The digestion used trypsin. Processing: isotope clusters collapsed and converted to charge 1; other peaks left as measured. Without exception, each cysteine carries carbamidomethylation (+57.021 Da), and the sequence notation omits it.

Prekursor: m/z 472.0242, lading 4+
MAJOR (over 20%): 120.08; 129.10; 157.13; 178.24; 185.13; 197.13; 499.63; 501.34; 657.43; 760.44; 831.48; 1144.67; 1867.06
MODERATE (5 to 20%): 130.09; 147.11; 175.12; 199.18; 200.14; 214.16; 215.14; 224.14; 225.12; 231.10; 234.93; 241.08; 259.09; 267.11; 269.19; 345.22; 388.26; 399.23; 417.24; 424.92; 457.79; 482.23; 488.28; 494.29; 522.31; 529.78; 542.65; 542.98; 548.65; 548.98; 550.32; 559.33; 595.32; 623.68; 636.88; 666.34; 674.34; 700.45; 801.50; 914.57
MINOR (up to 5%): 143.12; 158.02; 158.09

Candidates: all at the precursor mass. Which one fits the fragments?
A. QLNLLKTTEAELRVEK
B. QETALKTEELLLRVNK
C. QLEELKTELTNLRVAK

QLEELKTELTNLRVAK, listed as C. Tally of matched b and y ions: 2 for A, 1 for B and 10 for C.

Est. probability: 0.99
Marked peaks:
- y1-H2O, 129.10
- y1-NH3, 130.09
- y1, 147.11
- y2-H2O, 200.14
- a2, 214.16
- b2-H2O, 224.14
- b2-NH3, 225.12
- y11 3+, 424.92
- y8 2+, 457.79
- b4-H2O, 482.23
- y9 2+, 522.31
- y14 3+, 548.65
- y14 3+ 13C, 548.98
- b5-H2O, 595.32
- y11 2+, 636.88
- y6, 700.45
- y7, 801.50
- y8, 914.57
- y10, 1144.67